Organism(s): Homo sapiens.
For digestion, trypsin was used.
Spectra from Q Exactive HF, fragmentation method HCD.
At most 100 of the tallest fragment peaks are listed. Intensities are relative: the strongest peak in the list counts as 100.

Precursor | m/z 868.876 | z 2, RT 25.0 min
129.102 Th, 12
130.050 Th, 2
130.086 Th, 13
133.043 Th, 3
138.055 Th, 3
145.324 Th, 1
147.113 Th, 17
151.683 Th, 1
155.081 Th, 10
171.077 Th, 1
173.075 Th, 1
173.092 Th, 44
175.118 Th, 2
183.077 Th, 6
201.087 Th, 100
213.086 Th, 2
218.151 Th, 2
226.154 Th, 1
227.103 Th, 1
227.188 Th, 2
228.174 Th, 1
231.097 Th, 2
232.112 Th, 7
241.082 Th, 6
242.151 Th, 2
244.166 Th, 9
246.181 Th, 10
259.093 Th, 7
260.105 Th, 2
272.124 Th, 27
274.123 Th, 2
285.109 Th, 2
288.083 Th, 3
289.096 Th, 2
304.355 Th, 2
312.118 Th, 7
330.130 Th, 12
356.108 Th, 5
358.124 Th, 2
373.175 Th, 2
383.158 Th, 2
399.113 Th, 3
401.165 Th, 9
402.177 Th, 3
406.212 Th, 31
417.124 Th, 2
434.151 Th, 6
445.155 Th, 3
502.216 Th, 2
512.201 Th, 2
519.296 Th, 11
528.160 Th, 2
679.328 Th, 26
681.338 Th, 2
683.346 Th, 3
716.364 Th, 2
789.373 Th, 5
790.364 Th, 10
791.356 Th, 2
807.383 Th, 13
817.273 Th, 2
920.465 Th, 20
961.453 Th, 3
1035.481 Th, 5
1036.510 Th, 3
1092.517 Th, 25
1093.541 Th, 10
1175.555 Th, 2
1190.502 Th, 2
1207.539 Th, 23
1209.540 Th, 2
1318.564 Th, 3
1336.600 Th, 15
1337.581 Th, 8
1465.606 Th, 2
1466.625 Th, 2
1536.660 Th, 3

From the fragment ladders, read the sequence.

With m/z 868.876 and charge 2+, the precursor has a neutral mass of 1735.737 Da.

Starting from water plus a proton (19.018), the y series reads from the C-terminus:
y1 147.113: +128.095 = K
y2 246.181: +99.068 = V
y3 406.212: +160.031 = C(+57.02)
y4 519.296: +113.084 = L/I
y5 679.328: +160.032 = C(+57.02)
y6 807.383: +128.055 = Q
y7 920.465: +113.082 = L/I
y8 1035.481: +115.016 = D
y9 1092.517: +57.036 = G
y10 1207.539: +115.022 = D
y11 1336.600: +129.061 = E
y13 1536.660: +200.060 = a gap, perhaps A + E
Gap from the last y ion to MH+: 200.08 = a gap, perhaps A + E

b series from the N-terminal end, starting value H+ (1.007):
b2 201.087: +200.080 = a gap, perhaps A + E
b3 272.124: +71.037 = A
b4 401.165: +129.041 = E
b? 817.273: +416.108 = a gap (residues unknown)

Together the steps give (200.080 Da)AEEDGDLQC[Carbamidomethyl]LC[Carbamidomethyl]VK, with each open stretch written as its mass. L = Leu or Ile.

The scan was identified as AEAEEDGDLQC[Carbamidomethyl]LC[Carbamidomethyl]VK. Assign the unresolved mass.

200.080 Da is AE, whose residues add up to 200.080.
Total: 1735.739 Da calculated, 1735.737 Da from the precursor.

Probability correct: 0.99
Fragment matches: y1-H2O+ 129.102, y1-NH3+ 130.086, immonium C(cam) 133.043, y1+ 147.113, a2+ 173.092, b2-H2O+ 183.077, b2+ 201.087, internal-EE-CO 231.097, internal-C[Carbamidomethyl]V-CO 232.112, internal-EE-H2O 241.082, internal-LQ 242.151, y2+ 246.181, internal-EE 259.093, internal-C[Carbamidomethyl]V 260.105, b3+ 272.124, internal-C[Carbamidomethyl]L 274.123, internal-DGD 288.083, internal-QC[Carbamidomethyl] 289.096, internal-EAE-H2O 312.118, internal-EAE 330.130, b4-H2O+ 383.158, b4+ 401.165, internal-LQC[Carbamidomethyl] 402.177, y3+ 406.212, internal-EDGD 417.124, internal-C[Carbamidomethyl]LC[Carbamidomethyl] 434.151, internal-AEED 445.155, b5-H2O+ 512.201, y4+ 519.296, y5+ 679.328, y6-NH3+ 790.364, y6+ 807.383, b8+ 817.273, y7+ 920.465, y8+ 1035.481, y9+ 1092.517, y10-NH3+ 1190.502, y10+ 1207.539, y11-H2O+ 1318.564, y11+ 1336.600, y12+ 1465.606, y13+ 1536.660